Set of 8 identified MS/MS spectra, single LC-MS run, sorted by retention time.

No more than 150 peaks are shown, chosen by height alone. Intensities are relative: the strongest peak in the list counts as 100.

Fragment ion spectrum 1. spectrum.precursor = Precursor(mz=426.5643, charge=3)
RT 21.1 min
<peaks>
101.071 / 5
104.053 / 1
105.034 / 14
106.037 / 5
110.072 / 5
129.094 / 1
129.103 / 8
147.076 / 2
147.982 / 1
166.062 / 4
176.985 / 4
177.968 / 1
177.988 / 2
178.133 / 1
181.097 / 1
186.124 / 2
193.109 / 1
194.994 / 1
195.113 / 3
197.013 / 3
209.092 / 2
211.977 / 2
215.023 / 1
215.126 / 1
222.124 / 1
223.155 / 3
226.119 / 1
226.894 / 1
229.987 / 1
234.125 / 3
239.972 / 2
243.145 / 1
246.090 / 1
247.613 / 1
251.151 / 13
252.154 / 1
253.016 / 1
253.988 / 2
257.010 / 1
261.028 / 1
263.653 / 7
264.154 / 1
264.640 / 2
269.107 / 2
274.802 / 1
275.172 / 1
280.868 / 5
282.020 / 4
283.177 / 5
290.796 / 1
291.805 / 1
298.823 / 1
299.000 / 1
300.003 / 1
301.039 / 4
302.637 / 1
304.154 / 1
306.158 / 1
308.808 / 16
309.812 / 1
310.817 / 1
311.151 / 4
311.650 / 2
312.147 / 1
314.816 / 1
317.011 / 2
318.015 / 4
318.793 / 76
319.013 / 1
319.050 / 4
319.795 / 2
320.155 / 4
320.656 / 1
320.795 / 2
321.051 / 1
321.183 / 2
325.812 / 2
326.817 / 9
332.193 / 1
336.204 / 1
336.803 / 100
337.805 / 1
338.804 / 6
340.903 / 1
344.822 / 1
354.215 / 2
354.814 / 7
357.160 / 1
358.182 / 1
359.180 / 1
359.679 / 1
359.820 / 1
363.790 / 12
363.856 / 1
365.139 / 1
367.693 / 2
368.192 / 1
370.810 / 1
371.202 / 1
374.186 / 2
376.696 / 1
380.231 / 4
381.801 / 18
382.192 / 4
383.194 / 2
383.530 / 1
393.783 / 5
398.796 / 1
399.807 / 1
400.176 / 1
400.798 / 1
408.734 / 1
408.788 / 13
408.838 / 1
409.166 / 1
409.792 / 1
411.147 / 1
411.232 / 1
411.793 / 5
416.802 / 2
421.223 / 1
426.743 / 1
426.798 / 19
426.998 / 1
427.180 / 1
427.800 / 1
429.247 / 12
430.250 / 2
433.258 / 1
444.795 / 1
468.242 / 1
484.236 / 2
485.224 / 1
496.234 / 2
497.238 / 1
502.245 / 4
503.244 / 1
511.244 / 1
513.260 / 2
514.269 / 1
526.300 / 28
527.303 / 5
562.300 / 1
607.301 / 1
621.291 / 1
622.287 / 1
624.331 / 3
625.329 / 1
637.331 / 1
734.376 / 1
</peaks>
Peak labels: y2 (147.076); y3 (275.172); y4 (332.193); y5 (429.247); y5(2+) (215.126); y6 (526.300); y6(2+) (263.653); b2 (251.151); b3 (382.192); b4 (496.234); b5 (624.331); b6(2+) (376.696); y7-17 (637.331); b5-17 (607.301); b5-17(2+) (304.154); b6-18 (734.376); b6-18(2+) (367.693); a2 (223.155); a4 (468.242); imm Q (101.071); imm M (104.053); imm H (110.072); b2+i (252.154); y6(2+)+i (264.154); b6-18(2+)+i (368.192); b3+i (383.194); y5+i (430.250); b4+i (497.238); y6+i (527.303); b5+i (625.329)
Rank 1: LHMNKQPPGKAG
Confidence in the match: high
Mods: none | Elemental formula: C55H92N18O15S | Precursor error: +0.0 ppm | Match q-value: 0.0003 | Order not fixed by the main ion series: L1-H2, A11-G12

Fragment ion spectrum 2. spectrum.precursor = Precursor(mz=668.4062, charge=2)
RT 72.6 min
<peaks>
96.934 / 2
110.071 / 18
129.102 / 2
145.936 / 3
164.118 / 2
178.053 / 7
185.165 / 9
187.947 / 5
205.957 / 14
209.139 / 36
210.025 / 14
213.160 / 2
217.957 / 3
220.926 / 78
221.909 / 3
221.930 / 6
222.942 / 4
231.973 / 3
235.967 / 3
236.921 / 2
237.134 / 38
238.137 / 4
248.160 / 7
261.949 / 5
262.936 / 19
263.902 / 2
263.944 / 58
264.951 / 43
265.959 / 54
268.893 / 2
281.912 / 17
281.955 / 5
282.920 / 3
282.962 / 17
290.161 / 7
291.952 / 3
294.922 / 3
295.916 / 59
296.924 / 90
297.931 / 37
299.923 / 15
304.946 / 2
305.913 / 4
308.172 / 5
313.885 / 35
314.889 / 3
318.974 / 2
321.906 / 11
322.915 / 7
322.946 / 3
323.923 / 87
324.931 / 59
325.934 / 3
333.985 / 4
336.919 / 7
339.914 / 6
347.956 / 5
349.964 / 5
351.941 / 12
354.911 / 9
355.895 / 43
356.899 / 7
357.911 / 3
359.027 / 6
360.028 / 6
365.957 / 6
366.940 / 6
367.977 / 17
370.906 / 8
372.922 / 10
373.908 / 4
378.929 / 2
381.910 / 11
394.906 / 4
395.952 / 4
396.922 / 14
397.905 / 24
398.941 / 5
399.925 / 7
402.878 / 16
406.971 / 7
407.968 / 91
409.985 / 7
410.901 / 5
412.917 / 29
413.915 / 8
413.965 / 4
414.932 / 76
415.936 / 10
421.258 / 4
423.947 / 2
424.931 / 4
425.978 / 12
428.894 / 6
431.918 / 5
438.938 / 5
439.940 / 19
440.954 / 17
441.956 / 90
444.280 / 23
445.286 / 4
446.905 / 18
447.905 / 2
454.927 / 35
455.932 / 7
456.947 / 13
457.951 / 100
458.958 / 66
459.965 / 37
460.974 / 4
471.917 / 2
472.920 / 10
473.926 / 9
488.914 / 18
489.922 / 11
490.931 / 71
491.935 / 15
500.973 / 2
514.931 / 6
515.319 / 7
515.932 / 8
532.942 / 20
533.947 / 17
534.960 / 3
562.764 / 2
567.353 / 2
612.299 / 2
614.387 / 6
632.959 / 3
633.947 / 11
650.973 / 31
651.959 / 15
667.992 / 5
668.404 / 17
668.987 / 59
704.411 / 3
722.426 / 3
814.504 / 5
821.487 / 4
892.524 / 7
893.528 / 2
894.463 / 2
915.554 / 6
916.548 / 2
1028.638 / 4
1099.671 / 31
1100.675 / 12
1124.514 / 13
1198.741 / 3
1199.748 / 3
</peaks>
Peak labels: y2 (248.160); y4 (444.280); y5 (515.319); y6 (614.387); y8 (814.504); y9 (915.554); y10 (1028.638); y11 (1099.671); y12 (1198.741); b2 (237.134); b3 (308.172); b4 (421.258); b7 (722.426); b8 (821.487); b9 (892.524); y1-18 (129.102); b3-18 (290.161); b7-18 (704.411); a2 (209.139); p(2+) (668.404); imm H (110.071); b2+i (238.137); y4+i (445.286); b9+i (893.528); y11+i (1100.675); y12+i (1199.748)
Rank 1: HVALTTVVAPVTK
Confidence in the match: fairly high
Mods: none | Elemental formula: C61H106N16O17 | Precursor error: +4.2 ppm | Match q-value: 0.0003 | Order not fixed by the main ion series: T6-V7, P10-V11, T12-K13

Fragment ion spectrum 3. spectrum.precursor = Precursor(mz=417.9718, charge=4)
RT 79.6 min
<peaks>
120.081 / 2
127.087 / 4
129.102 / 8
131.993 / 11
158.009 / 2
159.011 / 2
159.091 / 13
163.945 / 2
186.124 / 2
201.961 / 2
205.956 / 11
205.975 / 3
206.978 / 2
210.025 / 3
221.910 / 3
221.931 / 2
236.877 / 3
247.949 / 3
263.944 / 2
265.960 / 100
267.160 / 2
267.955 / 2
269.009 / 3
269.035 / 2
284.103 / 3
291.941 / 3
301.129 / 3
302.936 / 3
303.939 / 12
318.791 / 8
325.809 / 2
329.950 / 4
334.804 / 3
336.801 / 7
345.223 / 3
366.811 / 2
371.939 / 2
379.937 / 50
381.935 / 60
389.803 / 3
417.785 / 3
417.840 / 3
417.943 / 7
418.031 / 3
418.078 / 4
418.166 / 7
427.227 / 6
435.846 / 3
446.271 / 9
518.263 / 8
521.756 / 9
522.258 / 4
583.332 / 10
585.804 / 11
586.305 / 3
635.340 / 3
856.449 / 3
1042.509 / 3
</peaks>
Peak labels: y3 (345.223); y4 (446.271); y5 (583.332); y7 (856.449); y9 (1042.509); y9(2+) (521.756); y10(2+) (585.804); y11(2+) (635.340); imm W (159.091); y9(2+)+i (522.258); y10(2+)+i (586.305)
Rank 1: VWNVKGEC(cam)LHTLGR
Confidence in the match: high
Mods: carbamidomethylation on C8 | Elemental formula: C73H117N23O20S | Precursor error: +0.9 ppm | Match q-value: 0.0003 | Order not fixed by the main ion series: V1-N3, G6-E7, C8-L9, L12-R14

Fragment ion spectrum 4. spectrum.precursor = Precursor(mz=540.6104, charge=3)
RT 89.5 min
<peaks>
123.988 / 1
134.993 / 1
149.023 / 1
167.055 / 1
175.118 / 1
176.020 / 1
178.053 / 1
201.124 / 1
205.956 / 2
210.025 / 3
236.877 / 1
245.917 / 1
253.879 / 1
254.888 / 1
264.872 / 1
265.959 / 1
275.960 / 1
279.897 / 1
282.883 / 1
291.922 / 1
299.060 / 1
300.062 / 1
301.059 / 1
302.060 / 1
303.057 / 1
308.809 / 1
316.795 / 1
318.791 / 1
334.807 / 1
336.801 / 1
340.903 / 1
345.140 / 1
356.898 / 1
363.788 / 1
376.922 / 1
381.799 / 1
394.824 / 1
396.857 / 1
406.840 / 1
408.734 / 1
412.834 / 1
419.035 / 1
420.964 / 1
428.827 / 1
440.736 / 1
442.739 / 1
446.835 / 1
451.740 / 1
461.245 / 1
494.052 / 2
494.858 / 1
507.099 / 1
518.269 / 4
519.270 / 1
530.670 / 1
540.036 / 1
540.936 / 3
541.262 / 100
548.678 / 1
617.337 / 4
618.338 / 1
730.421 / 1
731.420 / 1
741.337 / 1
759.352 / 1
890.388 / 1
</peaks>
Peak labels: y1 (175.118); y4 (461.245); y5 (518.269); y6 (617.337); y7 (730.421); b7 (759.352); b8 (890.388); b7-18 (741.337); a2 (201.124); int(SEQ) (345.140); y5+i (519.270); y6+i (618.338); y7+i (731.420)
Rank 1: IDSVSEQMIVGSQAR
Confidence in the match: fairly high
Mods: none | Elemental formula: C66H114N20O25S | Precursor error: +6.7 ppm | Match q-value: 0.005 | Order not fixed by the main ion series: I1-Q7, S12-A14

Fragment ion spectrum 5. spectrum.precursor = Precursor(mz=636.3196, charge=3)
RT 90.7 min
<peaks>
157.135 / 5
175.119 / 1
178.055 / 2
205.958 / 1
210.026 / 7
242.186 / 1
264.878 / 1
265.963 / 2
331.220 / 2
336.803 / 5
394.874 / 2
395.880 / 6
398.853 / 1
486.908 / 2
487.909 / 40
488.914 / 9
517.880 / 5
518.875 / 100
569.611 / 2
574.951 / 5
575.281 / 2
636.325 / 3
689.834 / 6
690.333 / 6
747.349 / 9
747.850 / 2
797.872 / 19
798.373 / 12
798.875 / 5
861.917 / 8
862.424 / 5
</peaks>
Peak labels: y1 (175.119); y2 (331.220); y11(2+) (689.834); y12(2+) (747.349); y13(2+) (797.872); y14(2+) (861.917); y14(3+) (574.951); a2 (157.135); p(3+) (636.325); y14(3+)+i (575.281); y11(2+)+i (690.333); y12(2+)+i (747.850); y13(2+)+i (798.373); y13(2+)+2i (798.875); y14(2+)+i (862.424)
Rank 1: ALKTDSLGQWTEMDRR
Confidence in the match: fairly high
Mods: none | Elemental formula: C80H131N25O27S | Precursor error: +0.1 ppm | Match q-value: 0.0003 | Order not fixed by the main ion series: A1-L2, S6-D14

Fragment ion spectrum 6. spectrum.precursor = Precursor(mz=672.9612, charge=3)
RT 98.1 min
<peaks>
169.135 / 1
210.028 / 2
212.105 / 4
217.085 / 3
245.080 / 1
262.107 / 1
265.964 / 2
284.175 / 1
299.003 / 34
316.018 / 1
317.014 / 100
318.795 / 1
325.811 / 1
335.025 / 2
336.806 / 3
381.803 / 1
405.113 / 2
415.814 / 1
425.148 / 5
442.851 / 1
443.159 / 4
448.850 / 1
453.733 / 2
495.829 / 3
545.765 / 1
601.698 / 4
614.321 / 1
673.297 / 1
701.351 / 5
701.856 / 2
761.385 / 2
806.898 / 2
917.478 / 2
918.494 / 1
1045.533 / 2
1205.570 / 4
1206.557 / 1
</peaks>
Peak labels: y2 (284.175); y5 (614.321); y6 (761.385); y8 (917.478); y10 (1045.533); y11 (1205.570); y13(2+) (701.351); y15(2+) (806.898); b2 (245.080); b3 (405.113); a2 (217.085); y13(2+)+i (701.856)
Rank 1: DEC(cam)PNPVC(cam)GAGVFMAQHK
Confidence in the match: fairly high
Mods: carbamidomethylation on C3 and carbamidomethylation on C8 | Elemental formula: C84H129N25O27S3 | Precursor error: -1.7 ppm | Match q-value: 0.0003 | Order not fixed by the main ion series: D1-E2, P4-N5, P6-V7, G9-A10, G11-V12, M14-Q16, H17-K18

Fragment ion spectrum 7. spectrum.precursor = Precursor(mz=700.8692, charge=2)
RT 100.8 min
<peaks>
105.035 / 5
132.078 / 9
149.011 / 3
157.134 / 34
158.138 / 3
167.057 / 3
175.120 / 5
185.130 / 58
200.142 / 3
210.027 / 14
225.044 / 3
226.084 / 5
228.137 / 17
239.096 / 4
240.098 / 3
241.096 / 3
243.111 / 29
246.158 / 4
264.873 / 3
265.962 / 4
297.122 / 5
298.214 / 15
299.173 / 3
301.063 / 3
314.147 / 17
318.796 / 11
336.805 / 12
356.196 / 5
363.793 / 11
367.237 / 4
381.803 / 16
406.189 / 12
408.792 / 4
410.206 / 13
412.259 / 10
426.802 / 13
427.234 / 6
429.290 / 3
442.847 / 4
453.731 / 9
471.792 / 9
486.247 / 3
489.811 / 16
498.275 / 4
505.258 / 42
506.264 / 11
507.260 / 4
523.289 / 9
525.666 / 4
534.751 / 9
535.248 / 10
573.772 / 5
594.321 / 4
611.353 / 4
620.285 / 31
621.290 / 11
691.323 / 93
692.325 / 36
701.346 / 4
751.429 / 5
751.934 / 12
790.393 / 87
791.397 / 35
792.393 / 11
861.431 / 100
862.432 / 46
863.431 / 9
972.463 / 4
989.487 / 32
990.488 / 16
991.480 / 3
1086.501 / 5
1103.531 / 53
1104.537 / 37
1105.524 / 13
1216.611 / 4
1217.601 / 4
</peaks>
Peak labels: y1 (175.120); y2 (246.158); y3 (406.189); y4 (505.258); y5 (620.285); y6 (691.323); y7 (790.393); y8 (861.431); y9 (989.487); y10 (1103.531); y11 (1216.611); b2 (185.130); b3 (298.214); b4 (412.259); b6 (611.353); y9-17 (972.463); y9-18(2+) (486.247); y10-17 (1086.501); b5-17 (523.289); b6-17 (594.321); a2 (157.134); int(IN-28) (200.142); int(IN) (228.137); int(NQ) (243.111); int(QAV) (299.173); int(NQA) (314.147); int(INQ) (356.196); int(INQA) (427.234); a2+i (158.138); y4+i (506.264); y5+i (621.290); y6+i (692.325); y7+i (791.397); y7+2i (792.393); y8+i (862.432); y8+2i (863.431); y9+i (990.488); y10+i (1104.537)
Rank 1: ALINQAVADVC(cam)AR
Confidence in the match: high
Mods: carbamidomethylation on C11 | Elemental formula: C58H101N19O19S | Precursor error: -0.2 ppm | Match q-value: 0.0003 | Order not fixed by the main ion series: A1-L2

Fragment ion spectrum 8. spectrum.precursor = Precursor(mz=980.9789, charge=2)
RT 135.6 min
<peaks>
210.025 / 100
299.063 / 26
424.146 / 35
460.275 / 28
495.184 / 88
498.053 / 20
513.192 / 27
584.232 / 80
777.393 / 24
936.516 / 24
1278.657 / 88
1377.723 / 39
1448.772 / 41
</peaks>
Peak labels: y4 (460.275); y8 (936.516); y11 (1278.657); y12 (1377.723); y13 (1448.772); b5 (513.192); b6 (584.232); b4-18 (424.146); b5-18 (495.184)
Rank 1: (pyro)-QNESAAVVENYEAILAEK
Confidence in the match: fairly high
Mods: cyclisation to pyroglutamate on the N-terminus | Elemental formula: C85H133N21O32 | Precursor error: +0.4 ppm | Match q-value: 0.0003 | Order not fixed by the main ion series: Q1-A5, V8-N10, Y11-I14, L15-K18

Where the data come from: Species in the dataset: Leishmania tarentolae and Trypanosoma cruzi strain CL Brener. Enzyme: trypsin. These spectra were measured on Q Exactive.